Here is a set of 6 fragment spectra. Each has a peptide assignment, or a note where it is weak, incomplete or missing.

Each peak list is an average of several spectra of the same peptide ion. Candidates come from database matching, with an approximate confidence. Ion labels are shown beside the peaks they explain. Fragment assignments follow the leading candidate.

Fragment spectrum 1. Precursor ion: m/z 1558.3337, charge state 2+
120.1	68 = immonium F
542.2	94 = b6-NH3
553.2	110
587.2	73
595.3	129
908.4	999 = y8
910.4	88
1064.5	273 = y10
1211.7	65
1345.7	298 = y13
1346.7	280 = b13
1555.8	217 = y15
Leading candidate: AFAPDGVILFSDILTPLPAIGVPFDISDSK
Match probability: 0.60
Competing matches: none found

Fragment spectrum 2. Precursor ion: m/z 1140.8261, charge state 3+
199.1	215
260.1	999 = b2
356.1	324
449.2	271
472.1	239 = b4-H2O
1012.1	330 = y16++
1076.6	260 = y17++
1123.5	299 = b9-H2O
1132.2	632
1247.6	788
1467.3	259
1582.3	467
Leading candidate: C[Carbamidomethyl]VDDFQTFQQEGWHYELDNPEEEITYK
Match probability: 0.60
Competing matches: none found

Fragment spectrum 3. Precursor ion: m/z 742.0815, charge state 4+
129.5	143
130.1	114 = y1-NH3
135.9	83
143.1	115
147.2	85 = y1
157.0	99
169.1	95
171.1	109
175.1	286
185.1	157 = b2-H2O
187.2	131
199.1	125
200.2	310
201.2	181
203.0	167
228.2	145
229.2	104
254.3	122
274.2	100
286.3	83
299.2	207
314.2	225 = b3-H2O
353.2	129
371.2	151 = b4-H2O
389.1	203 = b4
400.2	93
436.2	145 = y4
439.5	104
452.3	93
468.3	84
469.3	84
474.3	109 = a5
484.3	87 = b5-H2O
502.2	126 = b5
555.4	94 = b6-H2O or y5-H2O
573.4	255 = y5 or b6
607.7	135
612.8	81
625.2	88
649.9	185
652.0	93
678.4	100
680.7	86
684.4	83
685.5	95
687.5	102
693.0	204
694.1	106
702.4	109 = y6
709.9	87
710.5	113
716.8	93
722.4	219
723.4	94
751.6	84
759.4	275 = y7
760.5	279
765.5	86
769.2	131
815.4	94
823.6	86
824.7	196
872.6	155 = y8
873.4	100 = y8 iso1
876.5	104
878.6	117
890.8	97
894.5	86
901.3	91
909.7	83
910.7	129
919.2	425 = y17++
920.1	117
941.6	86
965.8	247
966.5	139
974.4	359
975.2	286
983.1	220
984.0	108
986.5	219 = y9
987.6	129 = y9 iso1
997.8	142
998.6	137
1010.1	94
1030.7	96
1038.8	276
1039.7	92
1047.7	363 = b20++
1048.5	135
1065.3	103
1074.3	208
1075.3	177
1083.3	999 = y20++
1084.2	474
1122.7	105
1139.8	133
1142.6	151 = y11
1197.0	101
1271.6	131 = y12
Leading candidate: DSEGLANIAEQGDQHQ[Deamidated]EGVNLGEHSSDK
Match probability: 0.45
Competing matches: DSEGLANIAEQGDQ[Deamidated]HQEGVNLGEHSSDK (confidence 0.35); DSEGLANIAEQ[Deamidated]GDQHQEGVNLGEHSSDK (confidence 0.10)
The fragments leave the site open.

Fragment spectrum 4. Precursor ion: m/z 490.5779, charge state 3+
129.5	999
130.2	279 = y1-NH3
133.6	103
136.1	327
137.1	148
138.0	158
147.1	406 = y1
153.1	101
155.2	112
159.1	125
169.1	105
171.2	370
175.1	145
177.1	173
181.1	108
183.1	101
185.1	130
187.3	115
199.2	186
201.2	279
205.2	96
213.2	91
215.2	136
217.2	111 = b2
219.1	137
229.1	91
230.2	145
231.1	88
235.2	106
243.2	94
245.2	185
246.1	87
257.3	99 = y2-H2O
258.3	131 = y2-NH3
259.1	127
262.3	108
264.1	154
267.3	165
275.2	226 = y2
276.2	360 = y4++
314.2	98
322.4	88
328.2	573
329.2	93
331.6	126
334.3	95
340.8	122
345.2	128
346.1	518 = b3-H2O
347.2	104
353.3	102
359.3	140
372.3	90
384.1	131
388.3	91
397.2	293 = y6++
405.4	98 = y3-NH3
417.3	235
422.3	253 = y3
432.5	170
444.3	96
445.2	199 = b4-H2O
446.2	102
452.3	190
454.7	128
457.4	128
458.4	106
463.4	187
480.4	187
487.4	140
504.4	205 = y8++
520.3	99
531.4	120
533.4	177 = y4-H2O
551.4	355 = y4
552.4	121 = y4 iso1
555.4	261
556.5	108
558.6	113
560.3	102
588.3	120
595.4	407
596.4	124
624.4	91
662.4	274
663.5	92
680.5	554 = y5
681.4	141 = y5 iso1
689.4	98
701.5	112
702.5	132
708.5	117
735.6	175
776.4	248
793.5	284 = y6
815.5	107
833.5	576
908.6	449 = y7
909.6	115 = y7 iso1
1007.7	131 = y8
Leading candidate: ESM[Oxidation]VVDIEEFKK
Match probability: 0.99
Competing matches: none found
PTMs: oxidation on M3; Formula: C64H104N14O23S; Monoisotopic mass: 1468.7119 Da

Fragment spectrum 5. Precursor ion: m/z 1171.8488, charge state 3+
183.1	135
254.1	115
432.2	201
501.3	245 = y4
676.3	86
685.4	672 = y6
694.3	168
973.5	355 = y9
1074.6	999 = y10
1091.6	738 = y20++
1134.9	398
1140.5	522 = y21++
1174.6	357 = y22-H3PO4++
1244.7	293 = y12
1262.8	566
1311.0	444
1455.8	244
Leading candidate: ASDGGGSSPPPASS[Phospho]PYGRPSS[Phospho]PLAVTNSSPSQPTR
Match probability: 0.15
Competing matches: ASDGGGSS[Phospho]PPPASSPYGRPSS[Phospho]PLAVTNSSPSQPTR (confidence 0.15)
The fragments leave the site open.

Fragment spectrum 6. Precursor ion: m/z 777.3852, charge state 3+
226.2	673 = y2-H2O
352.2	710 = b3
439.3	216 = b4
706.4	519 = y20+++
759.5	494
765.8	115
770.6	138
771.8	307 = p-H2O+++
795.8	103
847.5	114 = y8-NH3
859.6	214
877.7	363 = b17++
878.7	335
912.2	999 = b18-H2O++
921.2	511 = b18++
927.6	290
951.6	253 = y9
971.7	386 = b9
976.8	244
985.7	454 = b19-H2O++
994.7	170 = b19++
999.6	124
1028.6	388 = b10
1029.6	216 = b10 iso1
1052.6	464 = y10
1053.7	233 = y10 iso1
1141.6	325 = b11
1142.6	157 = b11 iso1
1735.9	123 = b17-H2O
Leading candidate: DVHSNTGIFGIHTSTDASFVPK
Match probability: 0.90
Competing matches: none found
PTMs: none; Formula: C103H156N28O34; Monoisotopic mass: 2329.1339 Da

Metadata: The sample comes from Zea mays. The fragmentation method was HCD. Low-resolution MS/MS; allow 0.5 m/z on fragment masses.